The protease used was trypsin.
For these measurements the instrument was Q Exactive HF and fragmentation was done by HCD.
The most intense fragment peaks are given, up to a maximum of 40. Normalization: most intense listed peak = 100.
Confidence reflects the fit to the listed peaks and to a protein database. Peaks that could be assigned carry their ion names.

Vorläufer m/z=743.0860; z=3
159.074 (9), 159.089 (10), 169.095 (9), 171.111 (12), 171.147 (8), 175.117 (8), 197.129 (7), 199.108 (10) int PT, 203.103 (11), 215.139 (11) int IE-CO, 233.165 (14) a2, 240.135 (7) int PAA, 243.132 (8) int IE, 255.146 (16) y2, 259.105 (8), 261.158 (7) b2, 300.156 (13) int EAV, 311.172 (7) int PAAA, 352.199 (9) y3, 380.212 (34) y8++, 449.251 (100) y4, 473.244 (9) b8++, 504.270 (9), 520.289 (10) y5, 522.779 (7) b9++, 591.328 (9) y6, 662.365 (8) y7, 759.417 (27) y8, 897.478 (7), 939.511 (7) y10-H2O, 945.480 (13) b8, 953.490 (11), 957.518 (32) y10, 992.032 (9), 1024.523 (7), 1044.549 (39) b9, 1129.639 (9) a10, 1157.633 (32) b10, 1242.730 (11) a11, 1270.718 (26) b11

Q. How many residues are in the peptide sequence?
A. Peptide length = 21 residues.

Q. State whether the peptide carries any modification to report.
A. No reportable modification.

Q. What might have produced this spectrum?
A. FIEAQREAVILPTPAAAPPHV
ID confidence: confident

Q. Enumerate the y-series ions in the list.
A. y2, y3, y4, y5, y6, y7, y8 and y10.

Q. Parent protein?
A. Vicilin-like seed storage protein At2g28490 (At2g28490, Q9SK09), residues 482 to 502; it is shared, with other genes numbering 4.

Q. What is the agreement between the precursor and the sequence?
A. The m/z calculates to 743.0793, so the error is +9.0 ppm.

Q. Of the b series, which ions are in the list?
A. b2, b8, b9, b10 and b11.